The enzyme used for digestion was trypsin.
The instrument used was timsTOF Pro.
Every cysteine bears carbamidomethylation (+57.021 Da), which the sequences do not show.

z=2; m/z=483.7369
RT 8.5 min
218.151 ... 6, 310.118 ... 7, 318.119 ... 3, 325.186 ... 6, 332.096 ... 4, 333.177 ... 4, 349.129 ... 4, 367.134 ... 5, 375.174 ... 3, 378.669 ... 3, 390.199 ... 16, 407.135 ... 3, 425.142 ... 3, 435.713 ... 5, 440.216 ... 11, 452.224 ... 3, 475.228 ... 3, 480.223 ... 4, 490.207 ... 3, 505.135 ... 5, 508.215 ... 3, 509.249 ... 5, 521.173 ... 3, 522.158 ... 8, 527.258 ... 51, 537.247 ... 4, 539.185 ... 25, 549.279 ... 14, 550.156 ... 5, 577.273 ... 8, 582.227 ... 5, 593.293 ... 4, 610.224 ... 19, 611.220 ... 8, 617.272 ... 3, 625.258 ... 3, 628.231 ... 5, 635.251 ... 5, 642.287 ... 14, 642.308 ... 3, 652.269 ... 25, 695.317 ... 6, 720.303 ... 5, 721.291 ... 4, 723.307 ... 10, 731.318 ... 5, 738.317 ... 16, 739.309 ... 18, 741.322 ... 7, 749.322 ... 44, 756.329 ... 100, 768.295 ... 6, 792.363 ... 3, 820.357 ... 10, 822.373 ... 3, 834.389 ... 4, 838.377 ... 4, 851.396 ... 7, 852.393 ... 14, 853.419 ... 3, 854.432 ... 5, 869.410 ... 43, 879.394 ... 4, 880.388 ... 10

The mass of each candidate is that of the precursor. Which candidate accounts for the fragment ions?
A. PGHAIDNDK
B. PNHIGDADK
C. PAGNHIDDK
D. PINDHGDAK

D.

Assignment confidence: high, 99%
Peaks accounted for:
  218.151 y2
  310.118 int DHG
  325.186 b3
  333.177 y3
  367.134 int NDH
  378.669 y7^2
  390.199 y4
  425.142 int DHGD
  440.216 b4
  475.228 parent-NH3^2
  480.223 int INDH
  509.249 y5-H2O
  527.258 y5
  549.279 a5
  577.273 b5
  617.272 b6-NH3
  625.258 y6-NH3
  642.287 y6
  731.318 b7-H2O
  738.317 y7-H2O
  739.309 y7-NH3
  749.322 b7
  756.329 y7
  792.363 a8
  820.357 b8
  851.396 y8-H2O
  852.393 y8-NH3
  869.410 y8